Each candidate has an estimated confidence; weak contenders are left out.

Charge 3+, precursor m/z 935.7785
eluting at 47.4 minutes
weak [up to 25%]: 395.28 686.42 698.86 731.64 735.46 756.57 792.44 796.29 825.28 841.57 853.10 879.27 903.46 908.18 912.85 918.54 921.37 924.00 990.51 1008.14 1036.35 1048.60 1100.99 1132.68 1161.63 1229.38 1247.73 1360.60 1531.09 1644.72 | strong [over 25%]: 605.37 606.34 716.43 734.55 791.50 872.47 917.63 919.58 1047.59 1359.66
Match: TEPMAWN[Deamidated]ETADLGLDIGAQGEPLGYR (confidence 40%); or TEPMAWNETADLGLDIGAQGEPLGYR selected as M+1 (confidence 40%); or TEPMAWNETADLGLDIGAQ[Deamidated]GEPLGYR (confidence 5%)
Taxon: Homo sapiens
Measured neutral mass: 2804.314 Da
Fragment assignments, taking the likeliest candidate: 395.28 (y3); 605.37 (y5); 606.34 (y5 M+1); 716.43 (b6); 734.55 (y6); 735.46 (y6 M+1); 791.50 (y7); 792.44 (y7 M+1); 872.47 (y17(2+)); 919.58 (y8); 990.51 (y9); 1008.14 (b19(2+)); 1047.59 (y10); 1048.60 (y10 M+1); 1100.99 (b21(2+)); 1132.68 (b10); 1247.73 (b11)

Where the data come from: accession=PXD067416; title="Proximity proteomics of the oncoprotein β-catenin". The sample under study is from Homo sapiens. Sample details: strain: HEK293T; material: cells, streptavidin pull-down of biotinylated proteins; genotype: BioID-CTNNB1 fusion, transient; treatment: biotin; dose: 50 µM biotin; time: 18 h biotin labelling; medium: DMEM with 10% fetal bovine serum. Digestion: trypsin. Instrument: LTQ Orbitrap Velos; fragmentation: CID. Low-resolution MS/MS; allow 0.5 m/z on fragment masses.